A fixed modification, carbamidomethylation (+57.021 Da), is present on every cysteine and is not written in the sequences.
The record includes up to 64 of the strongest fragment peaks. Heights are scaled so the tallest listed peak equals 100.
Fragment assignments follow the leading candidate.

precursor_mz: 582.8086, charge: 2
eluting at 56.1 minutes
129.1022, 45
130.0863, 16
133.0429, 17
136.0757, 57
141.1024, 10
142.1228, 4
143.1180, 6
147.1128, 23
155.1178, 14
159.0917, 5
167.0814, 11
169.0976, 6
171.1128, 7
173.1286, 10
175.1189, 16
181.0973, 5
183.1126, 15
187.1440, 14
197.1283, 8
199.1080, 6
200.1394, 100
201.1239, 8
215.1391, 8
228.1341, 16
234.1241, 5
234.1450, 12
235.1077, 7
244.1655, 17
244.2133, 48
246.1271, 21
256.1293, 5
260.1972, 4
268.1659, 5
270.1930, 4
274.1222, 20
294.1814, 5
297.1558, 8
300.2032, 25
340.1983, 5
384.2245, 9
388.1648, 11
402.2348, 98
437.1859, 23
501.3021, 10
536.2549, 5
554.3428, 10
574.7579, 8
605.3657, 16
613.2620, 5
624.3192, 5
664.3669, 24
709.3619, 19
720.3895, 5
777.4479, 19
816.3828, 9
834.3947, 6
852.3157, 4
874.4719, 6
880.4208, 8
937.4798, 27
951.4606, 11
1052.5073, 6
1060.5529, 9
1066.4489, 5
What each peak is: y1 (147.1128), y2 (234.1450), y4 (402.2348), y5 (501.3021), y6 (664.3669), y7 (777.4479), y8 (937.4798), b2 (228.1341), b3 (388.1648), y1-H2O (129.1022), y1-NH3 (130.0863), y4-H2O (384.2245), a2 (200.1394), internal-PA-CO (141.1024), internal-PA (169.0976), internal-VP (197.1283), internal-IC-CO (246.1271), internal-PAS (256.1293), internal-VPA (268.1659), internal-IC (274.1222), internal-CIY (437.1859), internal-CIYV (536.2549), C(cam) immonium (133.0429), Y immonium (136.0757)
Match: NICIYVPASK (0.99)
Molecular formula: C52H85N13O15S
Monoisotopic mass: 1163.6009 Da
Bonds covered: 7 of 9
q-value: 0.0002
Order not shown by the fragments: N1-I2, P7-A8

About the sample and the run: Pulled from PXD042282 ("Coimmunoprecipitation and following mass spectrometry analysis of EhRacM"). Source organism: Entamoeba histolytica HM-1:IMSS. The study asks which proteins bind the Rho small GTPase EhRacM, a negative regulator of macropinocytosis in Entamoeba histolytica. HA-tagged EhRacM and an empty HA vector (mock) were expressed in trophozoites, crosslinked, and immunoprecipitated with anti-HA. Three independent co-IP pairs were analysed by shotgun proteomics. DSP crosslinking, anti-HA agarose immunoprecipitation, HA-peptide elution; SP3 cleanup, reduction/alkylation, on-bead trypsin digestion; nanoLC C18 reverse-phase, Orbitrap Fusion Lumos DDA with HCD; Mascot/Scaffold search. Conditions of this sample: strain: HM-1:IMSS; material: trophozoites; genotype: HA-EhRacM overexpression; treatment: DSP crosslinking; medium: BIS medium; extract: anti-HA co-immunoprecipitation eluate. Peptides were produced with trypsin as the protease. The instrument in this experiment was Orbitrap Fusion Lumos.